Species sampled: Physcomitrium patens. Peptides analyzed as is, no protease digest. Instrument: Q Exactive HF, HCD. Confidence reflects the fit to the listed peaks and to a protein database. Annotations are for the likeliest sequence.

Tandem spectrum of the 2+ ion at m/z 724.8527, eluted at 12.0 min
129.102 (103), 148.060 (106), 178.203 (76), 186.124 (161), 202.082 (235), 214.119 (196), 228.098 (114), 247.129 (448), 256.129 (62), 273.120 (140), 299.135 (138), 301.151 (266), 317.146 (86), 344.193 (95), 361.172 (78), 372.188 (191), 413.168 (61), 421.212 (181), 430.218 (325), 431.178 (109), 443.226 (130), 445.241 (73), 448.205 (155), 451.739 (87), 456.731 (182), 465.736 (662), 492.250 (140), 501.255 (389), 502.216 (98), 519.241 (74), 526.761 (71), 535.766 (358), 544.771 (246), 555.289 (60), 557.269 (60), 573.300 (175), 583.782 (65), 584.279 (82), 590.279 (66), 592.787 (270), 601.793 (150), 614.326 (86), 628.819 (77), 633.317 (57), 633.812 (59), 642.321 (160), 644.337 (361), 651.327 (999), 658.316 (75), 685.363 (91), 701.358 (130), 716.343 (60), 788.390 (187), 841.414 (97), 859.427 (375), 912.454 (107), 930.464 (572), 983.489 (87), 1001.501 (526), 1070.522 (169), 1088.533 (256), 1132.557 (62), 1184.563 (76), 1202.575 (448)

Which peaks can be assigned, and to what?
b15++ 651.33
b11++ 465.74
b11 930.46
b12 1001.50
y2 247.13
b14 1202.58
b12++ 501.26
b10 859.43
b7 644.34
b13-H2O++ 535.77
b10++ 430.22
b14-H2O++ 592.79
int. SNV 301.15
b13 1088.53
b13++ 544.77
int. SN 202.08
int. NV 214.12
int. ASNV 372.19
b9 788.39
b11-H2O++ 456.73
b10-H2O++ 421.21
b6 573.30
b13-H2O 1070.52
int. NV-CO 186.12
b15-H2O++ 642.32
y4 448.21
b14++ 601.79
int. ASN 273.12
b12-H2O++ 492.25
b4-H2O 299.14
b8 701.36
b3-H2O 228.10
y4-NH3 431.18
b11-H2O 912.45
y1 148.06
y5-NH3 502.22
b10-H2O 841.41
b12-H2O 983.49
b4 317.15
y3 361.17
b14-H2O 1184.56
y5 519.24
b5 445.24
y6 590.28
y12 1132.56
b6-H2O 555.29
parent-NH3++ 716.34

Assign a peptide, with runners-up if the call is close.
1. GSTAKQAGSAAASNVE: 0.99

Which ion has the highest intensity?
Assignment for m/z 651.327: b15++, i.e. the first 15 residues (GSTAKQAGSAAASNV), charge 2+.